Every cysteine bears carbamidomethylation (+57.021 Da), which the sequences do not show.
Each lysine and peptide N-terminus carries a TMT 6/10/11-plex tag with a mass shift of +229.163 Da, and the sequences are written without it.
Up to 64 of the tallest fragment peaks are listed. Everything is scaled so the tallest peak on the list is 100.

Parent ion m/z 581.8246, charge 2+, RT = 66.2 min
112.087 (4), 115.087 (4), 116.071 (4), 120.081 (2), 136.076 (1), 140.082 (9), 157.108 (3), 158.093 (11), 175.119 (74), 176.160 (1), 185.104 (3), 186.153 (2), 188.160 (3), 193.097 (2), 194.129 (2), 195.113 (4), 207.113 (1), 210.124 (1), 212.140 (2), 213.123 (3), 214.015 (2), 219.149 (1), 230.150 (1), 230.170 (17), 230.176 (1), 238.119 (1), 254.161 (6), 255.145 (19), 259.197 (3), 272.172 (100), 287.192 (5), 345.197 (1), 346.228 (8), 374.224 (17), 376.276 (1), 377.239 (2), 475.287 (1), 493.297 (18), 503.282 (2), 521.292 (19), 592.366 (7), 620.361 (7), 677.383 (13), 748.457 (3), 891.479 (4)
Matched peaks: 175.119 y1 +R; 272.172 y2 +P; 287.192 b1 +G; 374.224 b2 +S; 521.292 b3 +F; 620.361 b4 +V; 677.383 b5 +G; 891.479 b7 +VD; 157.108 y1-H2O; 158.093 y1-NH3; 254.161 y2-H2O; 255.145 y2-NH3; 503.282 b3-H2O; 259.197 a1; 346.228 a2; 493.297 a3; 592.366 a4; 112.087 immonium R-NH3; 120.081 immonium F; 230.170 intact tag
Assignment: GSFVGVDPR
Confidence: very high
Molecular formula: C49[13C]4H84N13[15N]O15
Error: +0.1 ppm
Cleavages seen: 7 of 8
Species: Drosophila melanogaster
Observed mass: 1161.635 Da
Order taken from the database: V6-D7

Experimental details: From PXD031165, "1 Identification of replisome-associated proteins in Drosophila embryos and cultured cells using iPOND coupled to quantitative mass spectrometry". Sample source (organism): Drosophila melanogaster. Conditions of this sample: material: whole embryos; time: 3-5 h after egg laying (post-MZT); extract: iPOND streptavidin pull-down of EdU-labelled nascent chromatin; multiplexed conditions: EdU pulse and thymidine chase replicates. Protease used: trypsin. Fragmentation | HCD.